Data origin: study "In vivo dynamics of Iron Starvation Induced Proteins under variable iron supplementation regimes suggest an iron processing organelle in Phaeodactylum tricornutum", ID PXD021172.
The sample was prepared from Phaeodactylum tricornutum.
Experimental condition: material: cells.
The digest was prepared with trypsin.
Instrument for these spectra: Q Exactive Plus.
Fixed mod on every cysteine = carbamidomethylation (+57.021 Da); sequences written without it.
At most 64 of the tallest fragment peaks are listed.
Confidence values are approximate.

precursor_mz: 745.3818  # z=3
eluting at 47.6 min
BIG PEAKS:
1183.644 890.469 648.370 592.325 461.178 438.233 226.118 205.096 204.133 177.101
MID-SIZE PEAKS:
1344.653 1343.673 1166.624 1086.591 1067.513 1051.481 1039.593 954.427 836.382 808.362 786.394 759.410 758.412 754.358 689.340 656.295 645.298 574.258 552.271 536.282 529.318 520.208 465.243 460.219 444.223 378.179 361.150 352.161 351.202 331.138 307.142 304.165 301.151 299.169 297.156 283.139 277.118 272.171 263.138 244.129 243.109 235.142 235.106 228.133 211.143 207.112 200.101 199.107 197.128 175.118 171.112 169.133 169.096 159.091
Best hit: GSVYALGDKCPPVNQPLSFGK
ID confidence: fairly confident, 90%
Other contenders: none
Chemical formula: C100H156N26O30S | Matched intensity: 64% | Cleavages seen: 9 of 20 | Protein: Rieske domain-containing protein (PTTT1_LOCUS2448, A0A8J9X0V7) | Position in protein: 34-54 | Taxon: Phaeodactylum tricornutum | Order not shown by the fragments: G1-V3, Y4-K9, P12-V13, N14-Q15, P16-L17, G20-K21
Explained peaks: 1183.64 (y11), 648.37 (y6), 226.12 (b3-H2O), 177.10 (int FG-CO), 438.23 (y4), 592.33 (y11^2+), 890.47 (y8), 205.10 (int FG), 461.18 (int GDKC), 204.13 (y2), 235.11 (int YA), 244.13 (b3), 1086.59 (y10), 536.28 (int PPVNQ), 351.20 (y3), 1051.48 (b10), 207.11 (int YA-CO), 169.13 (int PV-CO), 197.13 (int PV), 171.11 (int LG), 460.22 (b5-H2O), 1344.65 (b13), 263.14 (int VY), 1343.67 (y12), 235.14 (int VY-CO), 1166.62 (y11-NH3), 301.15 (int GDK), 758.41 (y7-H2O), 243.11 (int NQ), 211.14 (int PL)